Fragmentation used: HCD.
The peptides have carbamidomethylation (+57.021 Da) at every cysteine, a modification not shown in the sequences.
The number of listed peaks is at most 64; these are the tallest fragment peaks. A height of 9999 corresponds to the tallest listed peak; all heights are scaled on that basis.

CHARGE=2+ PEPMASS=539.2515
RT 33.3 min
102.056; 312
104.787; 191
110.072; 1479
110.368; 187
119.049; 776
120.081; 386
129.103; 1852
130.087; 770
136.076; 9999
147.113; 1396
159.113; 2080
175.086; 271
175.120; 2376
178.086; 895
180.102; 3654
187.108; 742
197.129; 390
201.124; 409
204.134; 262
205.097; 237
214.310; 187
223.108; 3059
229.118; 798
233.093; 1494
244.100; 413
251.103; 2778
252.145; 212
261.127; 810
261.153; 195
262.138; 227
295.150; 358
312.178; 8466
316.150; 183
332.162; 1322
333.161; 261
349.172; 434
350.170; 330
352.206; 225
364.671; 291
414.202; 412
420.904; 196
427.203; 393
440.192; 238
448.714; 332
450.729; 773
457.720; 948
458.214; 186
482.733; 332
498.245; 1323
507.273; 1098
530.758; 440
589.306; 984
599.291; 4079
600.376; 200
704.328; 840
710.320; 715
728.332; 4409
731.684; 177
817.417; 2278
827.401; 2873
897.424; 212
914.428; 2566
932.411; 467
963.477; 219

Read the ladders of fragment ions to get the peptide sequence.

From precursor m/z 539.2515 and charge 2+, the neutral mass comes to 1076.488 Da.

y ladder, read from the C-terminal end, beginning with water plus a proton (19.018):
y1 175.120: +156.102 = R
y2 312.178: +137.058 = H
y3 427.203: +115.025 = D
y4 498.245: +71.042 = A
y5 599.291: +101.046 = T
y6 728.332: +129.041 = perhaps E
y7 827.401: +99.069 = V
y8 914.428: +87.027 = S
Subtract the last y ion from the whole peptide (MH+): 163.07 = Y

b ions, from the N-terminus, starting at a proton (1.007):
b2 251.103: +250.096 = a mass that would fit S + Y
b3 350.170: +99.067 = V

From these steps alone: YSV[gap 129.041]TADHR.

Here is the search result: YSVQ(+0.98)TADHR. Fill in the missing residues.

- Q(+0.98): calculated 129.043, observed 129.041
The peptide's calculated mass is 1076.489 Da.

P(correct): 99%
Annotated peaks:
| m/z | ion |
|---|---|
| 110.072 | immonium H |
| 136.076 | immonium Y |
| 159.113 | internal SV-CO |
| 175.120 | y(1)+ |
| 187.108 | internal SV |
| 201.124 | internal VQ(+0.98)-CO |
| 223.108 | a(2)+ |
| 229.118 | internal VQ(+0.98) |
| 233.093 | b(2)-H2O+ |
| 251.103 | b(2)+ |
| 295.150 | y(2)-NH3+ |
| 312.178 | y(2)+ |
| 316.150 | internal SVQ(+0.98) |
| 332.162 | b(3)-H2O+ |
| 350.170 | b(3)+ |
| 364.671 | y(6)++ |
| 414.202 | y(7)++ |
| 427.203 | y(3)+ |
| 448.714 | y(8)-H2O++ |
| 457.720 | y(8)++ |
| 498.245 | y(4)+ |
| 599.291 | y(5)+ |
| 710.320 | y(6)-H2O+ |
| 728.332 | y(6)+ |
| 827.401 | y(7)+ |
| 914.428 | y(8)+ |